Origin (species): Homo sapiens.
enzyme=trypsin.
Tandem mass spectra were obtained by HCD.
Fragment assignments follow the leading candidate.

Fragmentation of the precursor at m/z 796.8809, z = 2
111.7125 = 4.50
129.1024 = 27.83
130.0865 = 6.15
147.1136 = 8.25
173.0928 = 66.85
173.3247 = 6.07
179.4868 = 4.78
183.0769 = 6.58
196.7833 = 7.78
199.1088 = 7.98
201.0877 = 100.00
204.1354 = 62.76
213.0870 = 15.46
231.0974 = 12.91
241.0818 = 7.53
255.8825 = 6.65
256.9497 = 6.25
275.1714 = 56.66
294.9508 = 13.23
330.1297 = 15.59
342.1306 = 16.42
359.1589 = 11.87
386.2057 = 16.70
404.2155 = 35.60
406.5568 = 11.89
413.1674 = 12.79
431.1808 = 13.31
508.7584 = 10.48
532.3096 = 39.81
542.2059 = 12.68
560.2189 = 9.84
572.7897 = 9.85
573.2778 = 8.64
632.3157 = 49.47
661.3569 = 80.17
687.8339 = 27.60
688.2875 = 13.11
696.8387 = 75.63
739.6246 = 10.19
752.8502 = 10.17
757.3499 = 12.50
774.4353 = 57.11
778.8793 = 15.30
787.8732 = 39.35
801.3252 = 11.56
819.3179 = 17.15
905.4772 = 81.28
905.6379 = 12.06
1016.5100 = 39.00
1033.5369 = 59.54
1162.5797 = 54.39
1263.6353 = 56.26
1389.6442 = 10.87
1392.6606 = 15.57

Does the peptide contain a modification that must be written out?
The answer is no.

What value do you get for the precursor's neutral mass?
Multiplying (m/z − 1.00728) by 2 gives a neutral mass of 1591.747 Da.

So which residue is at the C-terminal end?
Lysine, i.e. K.

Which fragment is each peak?
- y1 +K, 147.1136
- y2 +G, 204.1354
- y3 +A, 275.1714
- y4 +E, 404.2155
- y5 +K, 532.3096
- y6 +E, 661.3569
- y7 +I, 774.4353
- y8 +M, 905.4772
- y9 +Q, 1033.5369
- y10 +E, 1162.5797
- y11 +T, 1263.6353
- y11++, 632.3157
- y12 +E, 1392.6606
- y12++, 696.8387
- b2 +AE, 201.0877
- b3 +E, 330.1297
- b4 +T, 431.1808
- b5 +E, 560.2189
- b6 +Q, 688.2875
- b7 +M, 819.3179
- b12, 1389.6442
- y1-H2O, 129.1024
- y1-NH3, 130.0865
- y4-H2O, 386.2057
- y9-NH3, 1016.5100
- y9-NH3++, 508.7584
- y10-H2O++, 572.7897
- y10-NH3++, 573.2778
- y12-H2O++, 687.8339
- y13-NH3++, 752.8502
- b2-H2O, 183.0769
- b4-H2O, 413.1674
- b5-H2O, 542.2059
- a2, 173.0928
- p-H2O++, 787.8732
- int(ET-H2O), 213.0870
- int(ET), 231.0974
- int(TEQ), 359.1589

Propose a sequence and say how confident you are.
AEETEQMIEKEAGK, probability 0.99

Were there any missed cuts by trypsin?
1 missed, following K10.